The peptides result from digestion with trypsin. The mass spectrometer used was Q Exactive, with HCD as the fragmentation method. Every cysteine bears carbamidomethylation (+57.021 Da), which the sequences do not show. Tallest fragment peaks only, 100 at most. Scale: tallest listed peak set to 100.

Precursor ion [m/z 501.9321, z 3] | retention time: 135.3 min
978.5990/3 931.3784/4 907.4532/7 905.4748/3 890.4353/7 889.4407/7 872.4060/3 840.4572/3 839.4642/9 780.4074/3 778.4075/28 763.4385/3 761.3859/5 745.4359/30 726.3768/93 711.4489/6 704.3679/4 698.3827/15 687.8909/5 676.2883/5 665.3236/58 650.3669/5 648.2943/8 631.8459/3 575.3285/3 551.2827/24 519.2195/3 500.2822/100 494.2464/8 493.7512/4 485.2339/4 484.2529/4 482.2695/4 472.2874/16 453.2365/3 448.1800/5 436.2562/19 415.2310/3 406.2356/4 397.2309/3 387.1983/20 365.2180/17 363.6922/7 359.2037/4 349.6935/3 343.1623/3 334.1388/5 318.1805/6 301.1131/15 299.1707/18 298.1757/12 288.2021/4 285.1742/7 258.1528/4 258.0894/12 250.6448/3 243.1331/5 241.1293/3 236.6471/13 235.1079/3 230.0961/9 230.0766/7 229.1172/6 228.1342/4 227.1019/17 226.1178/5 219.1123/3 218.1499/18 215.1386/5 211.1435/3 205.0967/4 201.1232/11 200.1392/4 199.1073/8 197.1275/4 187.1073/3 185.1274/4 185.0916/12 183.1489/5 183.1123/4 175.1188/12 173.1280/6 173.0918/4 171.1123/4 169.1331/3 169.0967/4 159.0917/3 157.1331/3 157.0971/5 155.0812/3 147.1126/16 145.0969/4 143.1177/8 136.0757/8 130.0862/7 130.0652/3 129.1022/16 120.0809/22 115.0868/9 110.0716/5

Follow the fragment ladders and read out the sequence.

Precursor neutral mass is 1502.774 Da (m/z 501.9321, charge state 3+).

In the y series, reading runs from the C-terminus and begins at water plus a proton (19.018):
y1 147.1126: +128.0948 = K
y2 218.1499: +71.0373 = A
y3 365.2180: +147.0681 = F
y4 436.2562: +71.0382 = A
y5 551.2827: +115.0265 = D
y6 665.3236: +114.0409 = N
y7 778.4075: +113.0839 = L/I
y8 907.4532: +129.0457 = E
Last y -> MH+ (whole peptide): 596.33 = a gap, left open

b series, read from the N-terminus, starting from a proton (1.007):
b2 258.1528: +257.1455 = a gap (could be E + K, or R + T, in either order)
b3 387.1983: +129.0455 = E
b4 500.2822: +113.0839 = L/I
b6 726.3768: +226.0946 = a gap (could be E + P, in either order)
b7 839.4642: +113.0874 = L/I

The complement of y 907.4532 lies 97.05 from b 500.2822: P

Putting the steps together: [gap 257.1455]ELPELNDAFAK. This is not a full sequence. L = Leu or Ile.

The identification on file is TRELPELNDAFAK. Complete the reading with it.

257.1455 = TR (calculated 257.149)
The whole peptide comes to 1502.773 Da, against 1502.774 measured.

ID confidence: 99%
Fragment assignments: 147.11 is y1, 218.15 is y2, 365.22 is y3, 183.11 is y3++, 436.26 is y4, 551.28 is y5, 665.32 is y6, 778.41 is y7, 907.45 is y8, 258.15 is b2, 387.20 is b3, 500.28 is b4, 250.64 is b4++, 299.17 is b5++, 726.38 is b6, 363.69 is b6++, 839.46 is b7, 129.10 is y1-H2O, 130.09 is y1-NH3, 200.14 is y2-H2O, 201.12 is y2-NH3, 648.29 is y6-NH3, 761.39 is y7-NH3, 889.44 is y8-H2O, 493.75 is y9-H2O++, 494.25 is y9-NH3++, 241.13 is b2-NH3, 482.27 is b4-H2O, 359.20 is a3, 472.29 is a4, 698.38 is a6, 183.15 is internal LP-CO, 199.11 is internal PE-CO, 211.14 is internal LP, 215.14 is internal EL-CO, 219.11 is internal AF, 227.10 is internal PE, 228.13 is internal LN, 230.08 is internal ND, 243.13 is internal EL, 301.11 is internal NDA, 334.14 is internal DAF, 343.16 is internal LND, 448.18 is internal NDAF, 120.08 is Imm-F